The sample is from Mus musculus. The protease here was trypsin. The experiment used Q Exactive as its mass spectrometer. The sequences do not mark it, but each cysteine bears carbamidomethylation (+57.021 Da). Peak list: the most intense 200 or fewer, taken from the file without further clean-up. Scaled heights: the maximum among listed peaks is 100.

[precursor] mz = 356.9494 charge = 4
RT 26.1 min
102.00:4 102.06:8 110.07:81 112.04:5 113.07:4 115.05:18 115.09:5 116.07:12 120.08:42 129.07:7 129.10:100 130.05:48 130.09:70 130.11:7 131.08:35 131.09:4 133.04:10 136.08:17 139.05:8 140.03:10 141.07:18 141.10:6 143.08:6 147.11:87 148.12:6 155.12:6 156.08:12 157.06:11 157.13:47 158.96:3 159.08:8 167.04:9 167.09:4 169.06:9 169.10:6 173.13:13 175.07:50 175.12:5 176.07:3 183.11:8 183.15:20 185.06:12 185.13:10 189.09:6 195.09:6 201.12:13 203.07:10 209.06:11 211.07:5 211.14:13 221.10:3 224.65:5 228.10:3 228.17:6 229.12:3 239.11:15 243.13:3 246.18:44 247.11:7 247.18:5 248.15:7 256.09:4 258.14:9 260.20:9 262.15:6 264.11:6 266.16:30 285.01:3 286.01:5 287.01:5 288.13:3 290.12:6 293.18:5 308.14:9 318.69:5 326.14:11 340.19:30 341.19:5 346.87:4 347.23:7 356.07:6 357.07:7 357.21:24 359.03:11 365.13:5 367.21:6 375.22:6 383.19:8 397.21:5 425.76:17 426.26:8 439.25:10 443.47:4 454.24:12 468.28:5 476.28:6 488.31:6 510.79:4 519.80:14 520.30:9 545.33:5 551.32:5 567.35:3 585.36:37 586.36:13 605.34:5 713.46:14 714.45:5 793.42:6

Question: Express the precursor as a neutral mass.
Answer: Mass (neutral) 1423.768 Da, computed as (m/z − 1.00728) × 4.

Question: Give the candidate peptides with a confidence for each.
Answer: DSALSTHKPIEVK
Match probability: 99%

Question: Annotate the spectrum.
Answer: immonium E (102.06) | immonium H (110.07) | y1-H2O (129.10) | y1-NH3 (130.09) | y1-H2O M+1 (130.11) | y1-NH3 M+1 (131.09) | y1 (147.11) | y1 M+1 (148.12) | a2 (175.07) | a2 M+1 (176.07) | b2-H2O (185.06) | b2 (203.07) | y2-H2O (228.17) | y2 (246.18) | y2 M+1 (247.18) | b3-H2O (256.09) | y5++ (293.18) | internal-STH-H2O (308.14) | internal-STH (326.14) | internal-PIE (340.19) | internal-PIE M+1 (341.19) | y9+++ (346.87) | y3-H2O (357.21) | internal-THK (367.21) | y3 (375.22) | y7++ (425.76) | y7++ M+1 (426.26) | internal-PIEV (439.25) | internal-STHK (454.24) | internal-KPIE (468.28) | y8++ (476.28) | y4 (488.31) | y9-H2O++ (510.79) | y9++ (519.80) | y9++ M+1 (520.30) | y5-H2O (567.35) | y5 (585.36) | y5 M+1 (586.36) | y6 (713.46) | y6 M+1 (714.45)

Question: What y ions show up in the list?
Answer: y1, y2, y3, y4, y5, y6, y7, y8 and y9.

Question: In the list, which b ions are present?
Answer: b2.